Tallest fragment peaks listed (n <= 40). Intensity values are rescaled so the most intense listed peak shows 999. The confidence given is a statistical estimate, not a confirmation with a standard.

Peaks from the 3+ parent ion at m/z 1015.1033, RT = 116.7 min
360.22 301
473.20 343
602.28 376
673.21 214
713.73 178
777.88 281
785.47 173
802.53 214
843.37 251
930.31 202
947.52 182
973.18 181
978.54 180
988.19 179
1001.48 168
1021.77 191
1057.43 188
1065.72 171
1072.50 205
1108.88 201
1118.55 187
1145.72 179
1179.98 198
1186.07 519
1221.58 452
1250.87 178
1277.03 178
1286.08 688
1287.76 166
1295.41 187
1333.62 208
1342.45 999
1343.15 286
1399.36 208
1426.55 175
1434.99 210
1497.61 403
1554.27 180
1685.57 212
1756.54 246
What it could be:
* (+229.16)-QDDADQDM(+15.99)MMAGMASQAAQEAEINAR [60%]
* (+229.16)-QDDADQDMM(+15.99)MAGMASQAAQEAEINAR [30%]
* (+229.16)-QDDADQDMMM(+15.99)AGMASQAAQEAEINAR [5%]
The peaks do not settle the modification site.
Measured neutral mass: 3042.288 Da
Peak annotations, assuming the first: 360.22 y3 +NAR | 602.28 y5 +EI | 673.21 y6 +A | 802.53 y7 +E | 930.31 y8 +Q | 1001.48 y9 +A | 1072.50 y10 +A | 1287.76 y12 +SQ | 1295.41 b9 | 1426.55 b10 +M | 713.73 b10^2 | 1497.61 b11 +A | 777.88 b12^2 +G | 1685.57 b13 +M | 843.37 b13^2 | 1756.54 b14 +A | 1021.77 b17^2 +SQA | 1057.43 b18^2 +A | 1186.07 b20^2 +QE | 1221.58 b21^2 +A | 1342.45 b23^2 +EI | 1399.36 b24^2 +N | 1434.99 b25^2 +A | 785.47 y7-NH3 | 1333.62 b23-H2O^2 | 473.20 y4 or b2 | 1277.03 b22-H2O^2 or y24-H2O^2 | 1286.08 y24^2 or b22^2

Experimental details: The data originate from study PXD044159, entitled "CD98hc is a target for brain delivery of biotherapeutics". The sample was taken from Homo sapiens. Cleavage enzyme: trypsin. The spectra come from Orbitrap Fusion, and fragmentation was by CID. MS2 resolution: low (0.5 m/z tolerance).